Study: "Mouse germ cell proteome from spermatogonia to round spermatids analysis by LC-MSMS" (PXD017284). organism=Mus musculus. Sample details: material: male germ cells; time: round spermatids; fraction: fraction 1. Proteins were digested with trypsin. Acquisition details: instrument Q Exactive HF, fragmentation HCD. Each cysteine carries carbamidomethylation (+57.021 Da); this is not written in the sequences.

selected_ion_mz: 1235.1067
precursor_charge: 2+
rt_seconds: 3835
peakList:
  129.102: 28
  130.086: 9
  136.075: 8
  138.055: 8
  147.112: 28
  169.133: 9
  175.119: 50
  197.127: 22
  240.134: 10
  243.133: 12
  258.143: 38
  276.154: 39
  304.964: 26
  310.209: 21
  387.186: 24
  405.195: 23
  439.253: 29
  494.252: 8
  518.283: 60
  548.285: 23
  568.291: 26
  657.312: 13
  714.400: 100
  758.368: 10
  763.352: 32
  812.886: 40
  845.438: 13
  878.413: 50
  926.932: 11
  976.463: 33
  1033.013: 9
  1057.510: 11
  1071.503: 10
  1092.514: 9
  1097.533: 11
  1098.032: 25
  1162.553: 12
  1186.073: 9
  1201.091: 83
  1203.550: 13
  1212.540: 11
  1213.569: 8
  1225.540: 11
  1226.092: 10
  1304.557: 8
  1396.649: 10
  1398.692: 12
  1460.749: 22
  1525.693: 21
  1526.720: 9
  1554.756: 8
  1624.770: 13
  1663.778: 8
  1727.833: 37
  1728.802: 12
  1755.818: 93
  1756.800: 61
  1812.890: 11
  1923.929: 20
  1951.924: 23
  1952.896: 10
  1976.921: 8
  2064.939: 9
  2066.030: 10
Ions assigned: y1 (147.112) | y2 (276.154) | y3 (405.195) | y4 (518.283) | y6 (714.400) | y7 (845.438) | y12 (1398.692) | y15 (1812.890) | y18++ (1092.514) | b4 (494.252) | b5 (657.312) | b8 (1071.503) | b11 (1396.649) | b12 (1525.693) | b12++ (763.352) | b13 (1624.770) | b13++ (812.886) | b14 (1755.818) | b14++ (878.413) | b15++ (926.932) | b16 (1951.924) | b16++ (976.463) | b17++ (1033.013) | b18++ (1097.533) | y1-H2O (129.102) | y1-NH3 (130.086) | y2-H2O (258.143) | y3-H2O (387.186) | a16 (1923.929) | prec-H2O++ (1226.092) | PV-CO internal (169.133) | PV internal (197.127) | LE internal (243.133) | PVL internal (310.209) | PVLE internal (439.253) | PVLEE internal (568.291) | imm(Y) (136.075) | b18++ iso1 (1098.032)
Candidates:
1. VWAHYEERPVEEVMPVLEEK, 99%
Elemental formula: C112H169N27O34S
Monoisotopic mass: 2468.2046 Da
Precursor mass error: -2.3 ppm
Intensity explained: 66%
Organism: Mus musculus
Observed mass: 2468.199 Da
Order taken from the database: V1-W2, A3-H4, E6-R8, P9-E11